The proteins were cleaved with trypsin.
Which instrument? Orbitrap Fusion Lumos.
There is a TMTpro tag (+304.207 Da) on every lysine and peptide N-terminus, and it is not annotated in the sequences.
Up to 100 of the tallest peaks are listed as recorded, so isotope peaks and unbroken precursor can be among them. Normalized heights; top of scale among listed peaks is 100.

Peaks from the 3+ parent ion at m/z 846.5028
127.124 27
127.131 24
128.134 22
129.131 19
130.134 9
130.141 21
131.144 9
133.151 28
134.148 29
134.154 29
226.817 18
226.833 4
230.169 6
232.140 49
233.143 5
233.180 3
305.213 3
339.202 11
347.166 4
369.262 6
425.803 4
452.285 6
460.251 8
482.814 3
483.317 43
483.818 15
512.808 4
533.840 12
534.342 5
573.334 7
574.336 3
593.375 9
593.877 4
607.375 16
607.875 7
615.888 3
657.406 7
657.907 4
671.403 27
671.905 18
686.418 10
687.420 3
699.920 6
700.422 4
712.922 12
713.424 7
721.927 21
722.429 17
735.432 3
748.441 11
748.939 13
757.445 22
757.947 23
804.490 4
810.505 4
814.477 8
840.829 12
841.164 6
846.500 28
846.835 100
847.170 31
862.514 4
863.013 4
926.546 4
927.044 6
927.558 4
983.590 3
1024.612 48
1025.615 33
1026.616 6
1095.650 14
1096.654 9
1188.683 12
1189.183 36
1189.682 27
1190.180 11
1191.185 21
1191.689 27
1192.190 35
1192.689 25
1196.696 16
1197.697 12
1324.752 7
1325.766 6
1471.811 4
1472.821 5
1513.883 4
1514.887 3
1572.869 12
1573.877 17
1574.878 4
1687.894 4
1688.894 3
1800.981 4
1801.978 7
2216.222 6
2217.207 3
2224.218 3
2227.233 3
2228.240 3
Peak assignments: y2 +GR at 232.14, y3 +D at 347.17, y4 +L at 460.25, y5 +I at 573.33, y6 +L at 686.42, y7 +Q at 814.48, y8 +L at 927.56, y9 +P at 1024.61, y9++ at 512.81, y10 +A at 1095.65, y11 +T at 1196.70, y12 +Q at 1324.75, y13 +F at 1471.81, y14 +T at 1572.87, y15 +D at 1687.89, y16 +L at 1800.98, b1++ +K at 369.26, b2++ +L at 425.80, b3++ +D at 483.32, b4++ +T at 533.84, b5++ +F at 607.38, b6++ +Q at 671.40, b7++ +T at 721.93, b8 +A at 1513.88, b8++ at 757.45, b10++ +PL at 862.51, b11++ +Q at 926.55, b7-H2O++ at 712.92, b8-H2O++ at 748.44, b8-NH3++ at 748.94, prec-NH3+++ at 840.83, prec+++ at 846.50, internal-PLQ at 339.20, internal-PLQL at 452.29, cleaved tag at 305.21, reporter at 127.12, reporter at 127.13, reporter at 128.13, reporter at 129.13, reporter at 130.13, reporter at 130.14, reporter at 131.14, reporter at 133.15, reporter at 134.15, reporter at 134.15, y2 isotope at 233.14, b3++ isotope at 483.82, b4++ isotope at 534.34, y5 isotope at 574.34, b5++ isotope at 607.88, b6++ isotope at 671.91, y6 isotope at 687.42, b7-H2O++ isotope at 713.42, b7++ isotope at 722.43, b8++ isotope at 757.95, prec-NH3+++ isotope at 841.16, b10++ isotope at 863.01, b11++ isotope at 927.04, y9 isotope at 1025.62, y9 2nd isotope at 1026.62, y10 isotope at 1096.65, y11 isotope at 1197.70, y12 isotope at 1325.77, y13 isotope at 1472.82, b8 isotope at 1514.89, y14 isotope at 1573.88, y14 2nd isotope at 1574.88, y15 isotope at 1688.89, y16 isotope at 1801.98
Potential peptides:
#1 KLDTFQTAPLQLILDGR, probability 99%
Modified residues: only the fixed ones
Formula: C103[13C]14H195N25[15N]4O32
Monoisotopic mass: 2536.4874 Da
Precursor mass error: -0.3 ppm
Share of listed intensity explained: 68%
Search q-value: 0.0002